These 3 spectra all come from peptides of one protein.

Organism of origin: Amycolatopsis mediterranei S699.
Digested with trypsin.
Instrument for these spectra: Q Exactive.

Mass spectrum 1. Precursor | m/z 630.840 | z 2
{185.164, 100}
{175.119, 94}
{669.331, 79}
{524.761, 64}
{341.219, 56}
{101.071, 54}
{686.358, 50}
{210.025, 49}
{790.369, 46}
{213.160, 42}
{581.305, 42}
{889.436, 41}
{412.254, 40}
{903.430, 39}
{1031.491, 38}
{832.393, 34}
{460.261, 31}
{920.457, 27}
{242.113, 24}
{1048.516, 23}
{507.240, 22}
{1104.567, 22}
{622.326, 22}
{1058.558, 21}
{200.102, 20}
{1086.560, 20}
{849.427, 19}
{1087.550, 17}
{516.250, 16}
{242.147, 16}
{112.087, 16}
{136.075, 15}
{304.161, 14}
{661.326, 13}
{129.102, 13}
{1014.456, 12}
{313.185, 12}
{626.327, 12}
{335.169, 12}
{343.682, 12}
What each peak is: 185.164 a2 | 175.119 y1 | 669.331 y5-NH3 | 524.761 y8++ | 341.219 b3 | 101.071 Q immonium | 686.358 y5 | 213.160 b2 | 581.305 y9++ | 412.254 b4 | 903.430 y7-NH3 | 1031.491 y8-NH3 | 832.393 y6-NH3 | 460.261 y3 | 920.457 y7 | 1048.516 y8 | 622.326 prec-NH3++ | 1058.558 a9 | 200.102 int QA | 1086.560 b9 | 849.427 y6 | 516.250 y8-NH3++ | 242.147 int IQ | 112.087 R-NH3 immonium | 136.075 Y immonium | 304.161 y2 | 313.185 int IQA | 335.169 y5-NH3++ | 343.682 y5++
Candidates: {"VIQAYPERER": "confident"}

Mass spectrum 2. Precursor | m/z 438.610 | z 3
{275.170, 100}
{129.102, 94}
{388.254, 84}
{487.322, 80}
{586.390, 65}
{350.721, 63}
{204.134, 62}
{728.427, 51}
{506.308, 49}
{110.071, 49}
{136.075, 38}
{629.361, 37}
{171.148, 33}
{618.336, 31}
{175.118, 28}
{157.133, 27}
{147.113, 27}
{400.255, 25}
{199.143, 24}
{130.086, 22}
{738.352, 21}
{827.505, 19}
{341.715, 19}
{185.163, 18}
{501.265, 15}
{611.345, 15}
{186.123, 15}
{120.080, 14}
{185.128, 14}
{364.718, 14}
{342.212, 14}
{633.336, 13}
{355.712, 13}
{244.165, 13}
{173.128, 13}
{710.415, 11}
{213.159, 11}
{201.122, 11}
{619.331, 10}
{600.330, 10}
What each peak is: 275.170 y3 | 129.102 y1-H2O | 388.254 y4 | 487.322 y5 | 586.390 y6 | 204.134 y2 | 728.427 b7 | 629.361 b6 | 171.148 int VV-CO | 157.133 int IA-CO | 147.113 y1 | 199.143 int VV | 130.086 y1-NH3 | 185.163 int VI-CO | 611.345 b6-H2O | 186.123 y2-H2O | 185.128 int IA | 364.718 b7++ | 355.712 b7-H2O++ | 244.165 y5++ | 173.128 int TV-CO | 710.415 b7-H2O | 213.159 int VI | 201.122 int TV
Candidates: {"VKKGDTVVVIAGK": "confident"}

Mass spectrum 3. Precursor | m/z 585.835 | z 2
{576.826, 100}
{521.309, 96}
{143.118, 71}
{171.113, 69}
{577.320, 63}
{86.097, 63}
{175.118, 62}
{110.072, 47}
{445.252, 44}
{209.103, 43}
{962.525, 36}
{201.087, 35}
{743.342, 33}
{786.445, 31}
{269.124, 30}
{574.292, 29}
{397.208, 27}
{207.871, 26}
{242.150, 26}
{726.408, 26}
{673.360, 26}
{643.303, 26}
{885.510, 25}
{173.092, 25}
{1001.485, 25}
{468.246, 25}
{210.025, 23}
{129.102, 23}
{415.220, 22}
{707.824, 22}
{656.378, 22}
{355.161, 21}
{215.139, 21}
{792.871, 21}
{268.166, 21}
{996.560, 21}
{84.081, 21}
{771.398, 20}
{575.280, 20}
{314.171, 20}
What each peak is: 576.826 prec-H2O++ | 521.309 y9++ | 577.320 prec-NH3++ | 86.097 L/I immonium | 175.118 y1 | 445.252 y4 | 786.445 y7 | 269.124 b2-NH3 | 574.292 y5 | 726.408 b6 | 673.360 y6 | 885.510 y8 | 996.560 b9
Candidates: {"ERVLVEGVNR": "confident"}

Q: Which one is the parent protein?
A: Large ribosomal subunit protein uL24 (rplX, A0A9R0U661).

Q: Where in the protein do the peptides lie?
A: VKKGDTVVVIAGK (3-15), VIQAYPERER (23-32), ERVLVEGVNR (31-40).

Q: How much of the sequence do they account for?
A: They cover 31 of 104 residues (30%).